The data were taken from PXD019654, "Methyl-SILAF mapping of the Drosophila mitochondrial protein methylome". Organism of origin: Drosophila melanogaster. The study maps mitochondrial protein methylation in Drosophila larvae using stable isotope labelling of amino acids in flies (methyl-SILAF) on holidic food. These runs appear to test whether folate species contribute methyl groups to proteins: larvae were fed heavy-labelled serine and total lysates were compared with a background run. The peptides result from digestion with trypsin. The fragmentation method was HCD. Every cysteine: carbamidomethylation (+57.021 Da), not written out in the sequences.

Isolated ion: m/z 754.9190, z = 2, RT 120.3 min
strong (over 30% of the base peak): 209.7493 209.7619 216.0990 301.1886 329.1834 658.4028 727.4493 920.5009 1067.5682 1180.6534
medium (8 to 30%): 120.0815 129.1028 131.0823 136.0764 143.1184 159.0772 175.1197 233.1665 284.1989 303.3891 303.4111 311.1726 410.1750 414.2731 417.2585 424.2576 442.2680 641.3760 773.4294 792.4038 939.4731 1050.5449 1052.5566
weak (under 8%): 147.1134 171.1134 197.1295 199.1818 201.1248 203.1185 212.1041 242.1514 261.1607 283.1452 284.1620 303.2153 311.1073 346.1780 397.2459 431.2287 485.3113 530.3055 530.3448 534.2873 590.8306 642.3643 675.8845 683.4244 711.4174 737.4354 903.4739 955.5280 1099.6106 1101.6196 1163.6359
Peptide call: SAGLLFFDQINRK [near certain]
Mods: none | Elemental formula: C69H109N19O19 | Error: +5.8 ppm | Bonds covered: 11 of 12 | Taxon: Drosophila melanogaster | Observed mass: 1507.823 Da
Annotated peaks:
m/z 1067.5682: y8
m/z 216.0990: b3
m/z 920.5009: y7
m/z 1180.6534: y9
m/z 329.1834: b4
m/z 301.1886: a4
m/z 658.4028: y5
m/z 120.0815: imm(F)
m/z 773.4294: y6
m/z 311.1726: b4-H2O
m/z 159.0772: b2
m/z 442.2680: b5
m/z 143.1184: int GL-CO
m/z 414.2731: a5
m/z 233.1665: int LF-CO
m/z 131.0823: a2
m/z 129.1028: y1-H2O
m/z 1050.5449: y8-NH3
m/z 424.2576: b5-H2O
m/z 284.1989: int GLL
m/z 641.3760: y5-NH3
m/z 410.1750: int FFD
m/z 417.2585: y3
m/z 590.8306: y9^2+
m/z 242.1514: int QI
m/z 261.1607: int LF
m/z 147.1134: y1
m/z 534.2873: y8^2+
m/z 530.3448: y4
m/z 303.2153: y2
m/z 171.1134: int GL
m/z 903.4739: y7-NH3
m/z 675.8845: y11^2+
m/z 1163.6359: y9-NH3